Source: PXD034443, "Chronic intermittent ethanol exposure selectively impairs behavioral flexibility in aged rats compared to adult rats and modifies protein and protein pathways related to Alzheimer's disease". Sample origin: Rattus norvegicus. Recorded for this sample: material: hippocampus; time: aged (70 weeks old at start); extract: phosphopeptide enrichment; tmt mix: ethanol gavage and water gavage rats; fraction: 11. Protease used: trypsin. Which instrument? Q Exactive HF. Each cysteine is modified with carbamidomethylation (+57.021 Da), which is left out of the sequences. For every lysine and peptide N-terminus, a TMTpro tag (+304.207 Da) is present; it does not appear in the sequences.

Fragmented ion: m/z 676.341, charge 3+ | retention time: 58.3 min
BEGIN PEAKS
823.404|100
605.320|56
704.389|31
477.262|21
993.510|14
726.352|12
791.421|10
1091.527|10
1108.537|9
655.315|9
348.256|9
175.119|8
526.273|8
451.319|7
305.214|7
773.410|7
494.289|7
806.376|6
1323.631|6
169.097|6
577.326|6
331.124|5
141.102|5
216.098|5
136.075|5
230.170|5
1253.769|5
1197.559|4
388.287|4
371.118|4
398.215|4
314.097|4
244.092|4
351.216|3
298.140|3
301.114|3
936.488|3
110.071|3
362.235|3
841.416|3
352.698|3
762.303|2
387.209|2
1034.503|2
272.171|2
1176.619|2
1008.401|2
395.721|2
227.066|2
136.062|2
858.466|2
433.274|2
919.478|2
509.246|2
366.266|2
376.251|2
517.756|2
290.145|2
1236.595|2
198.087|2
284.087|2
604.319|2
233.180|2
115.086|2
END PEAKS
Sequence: GDQVSQN[Ammonia-loss]GLPAEQGSPR, more likely than not
Precursor neutral mass: 2026.001 Da
Labelled peaks:
141.102: internal PA-CO
169.097: internal PA
175.119: y1
198.087: internal SQ-H2O
216.098: internal SQ
244.092: internal DQ
272.171: y2
298.140: internal PAE
305.214: whole tag
362.235: b1
398.215: y4-H2O
477.262: b2
526.273: y5-H2O
577.326: a3
605.320: b3
655.315: y6-H2O
704.389: b4
726.352: y7-H2O
773.410: b5-H2O
791.421: b5
823.404: y8-H2O
841.416: y8
919.478: b6
936.488: y9-H2O
993.510: y10-H2O
1108.537: y11
1236.595: y12
1323.631: y13